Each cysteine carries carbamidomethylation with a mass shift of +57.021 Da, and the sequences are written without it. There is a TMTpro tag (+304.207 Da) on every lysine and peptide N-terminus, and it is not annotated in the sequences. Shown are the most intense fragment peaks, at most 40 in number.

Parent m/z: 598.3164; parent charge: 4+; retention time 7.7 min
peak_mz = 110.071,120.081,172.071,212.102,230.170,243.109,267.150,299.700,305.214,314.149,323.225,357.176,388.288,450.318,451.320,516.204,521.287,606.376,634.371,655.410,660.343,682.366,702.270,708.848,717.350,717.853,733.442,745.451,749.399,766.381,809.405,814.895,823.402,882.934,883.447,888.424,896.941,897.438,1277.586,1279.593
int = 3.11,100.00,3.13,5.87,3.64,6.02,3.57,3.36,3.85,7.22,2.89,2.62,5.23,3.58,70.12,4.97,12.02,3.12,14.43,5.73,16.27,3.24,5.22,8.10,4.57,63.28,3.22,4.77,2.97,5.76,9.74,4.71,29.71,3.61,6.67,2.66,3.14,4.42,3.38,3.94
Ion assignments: 451.320 y1 | 299.700 y2++ | 745.451 y3 | 521.287 b2 | 634.371 b3 | 733.442 b4 | 660.343 b9++ | 717.853 b10++ | 766.381 b11++ | 823.402 b12++ | 896.941 b13++ | 708.848 b10-H2O++ | 814.895 b12-NH3++ | 888.424 b13-NH3++ | 606.376 a3 | 212.102 int(PN) | 516.204 int(DRED) | 120.081 imm. F | 305.214 intact tag | 897.438 b13++ 13C
Best candidate: SELVADREDDPNFFK
Certainty: almost certain, 99%
Calculated mass: 2389.2411 Da
Source protein: Glutamate dehydrogenase 2, mitochondrial (GLUD2, P49448)
Position in protein: 54-68
Protein's organism: Homo sapiens
Precursor neutral mass: 2389.236 Da

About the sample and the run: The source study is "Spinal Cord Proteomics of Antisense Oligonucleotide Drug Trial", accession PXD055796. Sample species: Homo sapiens. Proteins were digested with trypsin. MS/MS on Orbitrap Astral, fragmentation by HCD.